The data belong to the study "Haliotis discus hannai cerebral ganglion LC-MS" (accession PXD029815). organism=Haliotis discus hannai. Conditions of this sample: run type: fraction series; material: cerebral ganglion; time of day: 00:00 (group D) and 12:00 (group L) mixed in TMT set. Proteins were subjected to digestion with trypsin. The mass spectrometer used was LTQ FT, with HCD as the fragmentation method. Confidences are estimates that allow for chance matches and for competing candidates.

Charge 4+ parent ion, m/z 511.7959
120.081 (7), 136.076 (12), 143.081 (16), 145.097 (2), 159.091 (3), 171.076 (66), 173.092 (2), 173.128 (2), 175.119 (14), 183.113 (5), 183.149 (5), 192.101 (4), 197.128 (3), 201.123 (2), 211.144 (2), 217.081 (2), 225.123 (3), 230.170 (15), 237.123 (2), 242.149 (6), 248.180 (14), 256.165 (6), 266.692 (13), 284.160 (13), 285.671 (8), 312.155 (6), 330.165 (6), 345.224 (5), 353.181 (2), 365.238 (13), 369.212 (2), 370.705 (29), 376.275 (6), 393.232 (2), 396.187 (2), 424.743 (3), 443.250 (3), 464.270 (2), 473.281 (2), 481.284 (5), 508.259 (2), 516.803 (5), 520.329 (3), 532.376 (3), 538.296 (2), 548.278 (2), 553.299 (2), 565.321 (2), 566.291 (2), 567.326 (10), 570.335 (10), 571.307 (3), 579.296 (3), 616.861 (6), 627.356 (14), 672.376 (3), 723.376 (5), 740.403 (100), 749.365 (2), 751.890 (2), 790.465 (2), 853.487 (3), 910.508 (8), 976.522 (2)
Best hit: LSELQIQVTALSNDK(tmt)R (99%)
Chemical formula: C85[13C]4H155N24[15N]O29; Calculated monoisotopic mass: 2043.1527 Da; Matched intensity: 21%; Cleavages seen: 11 of 15; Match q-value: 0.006; Protein: Paramyosin (A0A286QYA2); Neutral mass: 2043.154 Da; Stretches of unproven order: L1-S2, I6-Q7, S12-D14
Peak identities: 173.13 a2; 175.12 y1; 183.11 b2-H2O; 201.12 b2; 230.17 cleaved tag; 266.69 y2^2+; 312.16 b3-H2O; 330.17 b3; 424.74 y5^2+; 443.25 b4; 481.28 y6^2+; 516.80 y7^2+; 532.38 y2; 553.30 b5-H2O; 567.33 y8^2+; 571.31 b5; 616.86 y9^2+; 672.38 y10-NH3^2+